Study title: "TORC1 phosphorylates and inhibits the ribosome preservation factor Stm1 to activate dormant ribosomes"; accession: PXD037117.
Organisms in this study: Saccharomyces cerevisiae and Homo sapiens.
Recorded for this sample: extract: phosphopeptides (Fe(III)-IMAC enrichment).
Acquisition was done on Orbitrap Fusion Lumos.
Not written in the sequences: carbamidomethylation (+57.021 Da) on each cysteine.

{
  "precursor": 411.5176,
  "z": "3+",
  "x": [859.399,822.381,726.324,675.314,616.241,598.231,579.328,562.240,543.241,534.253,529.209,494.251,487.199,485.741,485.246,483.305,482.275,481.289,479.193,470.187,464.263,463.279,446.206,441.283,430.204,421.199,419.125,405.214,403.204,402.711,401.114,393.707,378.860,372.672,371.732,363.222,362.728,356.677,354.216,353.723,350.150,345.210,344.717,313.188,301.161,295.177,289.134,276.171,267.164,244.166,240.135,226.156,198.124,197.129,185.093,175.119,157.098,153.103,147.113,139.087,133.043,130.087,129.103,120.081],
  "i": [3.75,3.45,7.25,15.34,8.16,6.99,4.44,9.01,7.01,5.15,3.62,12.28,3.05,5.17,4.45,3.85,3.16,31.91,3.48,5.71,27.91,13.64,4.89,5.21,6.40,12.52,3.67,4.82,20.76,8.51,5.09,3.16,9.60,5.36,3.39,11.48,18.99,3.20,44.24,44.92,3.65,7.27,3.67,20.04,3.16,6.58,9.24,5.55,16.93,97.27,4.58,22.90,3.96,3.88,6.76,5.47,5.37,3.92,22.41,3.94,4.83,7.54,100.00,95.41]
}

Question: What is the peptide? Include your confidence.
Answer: FKEECKS(+79.97)PK
Confidence in the match: firm, 99%

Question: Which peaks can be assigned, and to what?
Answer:
147.113	y1
244.166	y2
350.150	y5++
479.193	y7++
543.241	y8++
276.171	b2
405.214	b3
534.253	b4
822.381	b6
129.103	y1-H2O
130.087	y1-NH3
226.156	y2-H2O
313.188	y3-H3PO4
157.098	y3-H3PO4++
441.283	y4-H3PO4
301.161	y5-H3PO4++
859.399	y7-H3PO4
430.204	y7-H3PO4++
470.187	y7-H2O++
494.251	y8-H3PO4++
446.206	b7-H3PO4++
378.860	precursor-H3PO4+++
401.114	internal-EEC-H2O
419.125	internal-EEC
120.081	imm F
133.043	imm C(cam)

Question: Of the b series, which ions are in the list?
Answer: b2, b3, b4 and b6.